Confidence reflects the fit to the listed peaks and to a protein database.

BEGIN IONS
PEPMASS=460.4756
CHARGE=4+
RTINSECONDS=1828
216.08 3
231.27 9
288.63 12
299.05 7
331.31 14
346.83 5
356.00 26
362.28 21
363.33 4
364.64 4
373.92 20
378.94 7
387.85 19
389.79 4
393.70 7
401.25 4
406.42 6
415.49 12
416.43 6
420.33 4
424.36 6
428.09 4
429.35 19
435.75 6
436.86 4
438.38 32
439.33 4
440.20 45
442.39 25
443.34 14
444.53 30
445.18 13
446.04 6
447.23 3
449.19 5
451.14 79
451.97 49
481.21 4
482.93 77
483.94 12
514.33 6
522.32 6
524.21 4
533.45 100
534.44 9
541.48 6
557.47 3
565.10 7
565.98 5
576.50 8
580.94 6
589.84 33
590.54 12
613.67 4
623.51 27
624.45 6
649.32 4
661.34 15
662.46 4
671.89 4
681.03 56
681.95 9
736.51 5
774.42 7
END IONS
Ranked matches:
#1 IREDM[Oxidation]LTGESDDVSKK (prob. 99%)
Formula: C74H127N21O31S | Calculated mass: 1837.8728 Da | Precursor error: +0.3 ppm | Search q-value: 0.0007 | Neutral mass: 1837.873 Da
Peaks accounted for:
m/z 231.27: y4++
m/z 288.63: y5++
m/z 331.31: b5++
m/z 356.00: y10+++
m/z 362.28: y3
m/z 363.33: y3 M+1
m/z 387.85: b6++ or y11-H2O+++
m/z 438.38: b7++
m/z 445.18: y8-H2O++
m/z 482.93: y9++
m/z 514.33: b4
m/z 533.45: y10++
m/z 576.50: y5
m/z 589.84: y11++
m/z 623.51: b11-H2O++
m/z 661.34: b5
m/z 662.46: b5 M+1
m/z 681.03: b12-H2O++
m/z 774.42: b6

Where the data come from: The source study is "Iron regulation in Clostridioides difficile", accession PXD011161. The sample was obtained from Clostridioides difficile 050-P50-2011. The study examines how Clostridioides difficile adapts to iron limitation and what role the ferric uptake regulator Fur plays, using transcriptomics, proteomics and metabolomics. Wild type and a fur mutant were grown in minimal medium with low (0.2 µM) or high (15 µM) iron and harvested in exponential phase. Digestion enzyme: trypsin. These are CID spectra acquired on LTQ Orbitrap Elite. Fragment m/z values are accurate only to about 0.5.